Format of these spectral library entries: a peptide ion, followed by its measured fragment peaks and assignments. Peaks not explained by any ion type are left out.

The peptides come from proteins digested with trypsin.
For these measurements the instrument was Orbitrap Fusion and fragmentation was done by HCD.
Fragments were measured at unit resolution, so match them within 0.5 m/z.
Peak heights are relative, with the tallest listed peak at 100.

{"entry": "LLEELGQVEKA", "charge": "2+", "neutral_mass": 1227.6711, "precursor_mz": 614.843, "data": [[1115.66, 20, "y10"], [1003.57, 39, "y9 iso1"], [1002.60, 89, "y9"], [984.55, 16, "y9-H2O"], [874.57, 15, "y8 iso1"], [873.56, 32, "y8"], [745.45, 14, "y7 iso1"], [744.49, 31, "y7"], [631.44, 49, "y6"], [485.30, 12, "b4"], [446.29, 18, "y4"], [356.30, 18, "b3"], [227.21, 43, "b2"], [218.24, 21, "y2"], [199.19, 100, "a2"]]}
Assignment confidence: secure, 99%

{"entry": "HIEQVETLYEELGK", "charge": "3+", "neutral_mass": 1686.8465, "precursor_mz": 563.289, "data": [[953.52, 27, "y8 iso1"], [952.54, 37, "y8"], [852.49, 17, "y7 iso1"], [851.53, 25, "y7"], [837.49, 15, "b7"], [820.45, 25, "b7-H2O iso1"], [819.46, 38, "b7-H2O"], [739.46, 53, "y6 iso1"], [738.45, 100, "y6"], [736.41, 40, "b6"], [608.41, 29, "b5 iso1"], [607.36, 73, "b5"], [575.39, 46, "y5"], [509.19, 24, "b4 iso1"], [508.30, 83, "b4"], [446.27, 20, "y4"], [419.30, 15, "b7(2+)"], [410.25, 19, "b7-H2O(2+)"], [380.21, 18, "b3"], [317.25, 19, "y3"], [254.64, 13, "b4(2+)"], [251.23, 32, "b2"], [223.14, 16, "a2"], [204.20, 28, "y2"], [187.18, 20, "y2-NH3"], [147.11, 16, "y1"], [136.10, 40, "Imm-Y"]]}
Assignment confidence: secure, 99%

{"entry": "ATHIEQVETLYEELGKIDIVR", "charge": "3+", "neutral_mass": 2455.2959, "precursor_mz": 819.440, "data": [[1171.71, 17, "y10"], [1074.40, 38, "y18(2+)"], [1043.66, 15, "y9 iso1"], [1042.68, 21, "y9"], [1017.83, 63, "y17(2+)"], [1009.65, 22, "b9"], [992.60, 14, "b9-NH3"], [914.60, 15, "y8 iso1"], [913.62, 26, "y8"], [889.32, 22, "y15(2+)"], [839.66, 21, "y14(2+)"], [801.59, 32, "y7 iso1"], [800.58, 57, "y7"], [779.45, 17, "b7"], [762.43, 100, "y19(3+) or b7-NH3"], [615.46, 24, "y5"], [552.43, 18, "b5"], [502.39, 14, "y4"], [423.27, 21, "b4"], [387.29, 20, "y3"], [310.21, 51, "b3"], [175.15, 15, "y1"], [136.09, 34, "Imm-Y"]]}
Assignment confidence: secure, 99%